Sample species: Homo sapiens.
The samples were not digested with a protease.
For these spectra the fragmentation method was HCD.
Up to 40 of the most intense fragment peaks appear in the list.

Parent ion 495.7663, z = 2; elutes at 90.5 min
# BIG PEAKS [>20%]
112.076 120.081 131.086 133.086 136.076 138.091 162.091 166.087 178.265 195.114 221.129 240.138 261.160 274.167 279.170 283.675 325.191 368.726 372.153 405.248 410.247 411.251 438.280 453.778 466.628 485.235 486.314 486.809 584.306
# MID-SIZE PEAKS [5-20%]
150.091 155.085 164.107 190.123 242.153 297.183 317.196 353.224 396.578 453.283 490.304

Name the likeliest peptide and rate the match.
1. NEQIVQIF (98%)

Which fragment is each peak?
{"166.09": "y1", "279.17": "y2", "372.15": "b3", "485.24": "b4", "584.31": "b5", "261.16": "y2-H2O", "120.08": "immonium F"}

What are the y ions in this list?
y1 and y2.

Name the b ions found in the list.
b3, b4 and b5.

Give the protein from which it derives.
AT-rich interactive domain-containing protein 4A (ARID4A, P29374), residues 765 to 772.